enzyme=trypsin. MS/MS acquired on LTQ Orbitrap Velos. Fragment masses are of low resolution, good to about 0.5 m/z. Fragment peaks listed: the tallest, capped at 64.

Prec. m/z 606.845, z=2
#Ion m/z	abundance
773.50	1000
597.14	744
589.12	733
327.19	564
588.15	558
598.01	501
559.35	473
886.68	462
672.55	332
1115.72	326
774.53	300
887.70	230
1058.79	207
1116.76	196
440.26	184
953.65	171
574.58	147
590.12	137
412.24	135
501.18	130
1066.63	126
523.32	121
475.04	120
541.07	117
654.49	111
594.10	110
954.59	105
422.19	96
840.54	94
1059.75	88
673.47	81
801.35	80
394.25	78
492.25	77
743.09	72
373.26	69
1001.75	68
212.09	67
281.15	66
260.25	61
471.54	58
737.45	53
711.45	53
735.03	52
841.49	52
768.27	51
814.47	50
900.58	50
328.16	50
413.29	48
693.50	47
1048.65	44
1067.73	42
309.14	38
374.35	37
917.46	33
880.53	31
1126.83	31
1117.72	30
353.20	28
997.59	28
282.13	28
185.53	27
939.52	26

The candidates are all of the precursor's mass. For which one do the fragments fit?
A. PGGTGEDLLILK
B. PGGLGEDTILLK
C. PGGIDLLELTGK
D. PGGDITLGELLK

D
Matched fragment ions of the b and y series: 12 for A, 10 for B, 8 for C and 19 for D.

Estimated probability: 0.99
Fragment annotation:
212.09,b3
260.25,y2
309.14,b4-H2O
327.19,b4
373.26,y3
412.24,a5
422.19,b5-H2O
440.26,b5
523.32,b6-H2O
559.35,y5
654.49,b7
672.55,y6
673.47,y6 isotope
693.50,b8-H2O
711.45,b8
773.50,y7
774.53,y7 isotope
840.54,b9
841.49,b9 isotope
886.68,y8
887.70,y8 isotope
953.65,b10
954.59,b10 isotope
1001.75,y9
1048.65,b11-H2O
1058.79,y10
1059.75,y10 isotope
1066.63,b11
1067.73,b11 isotope
1115.72,y11
1116.76,y11 isotope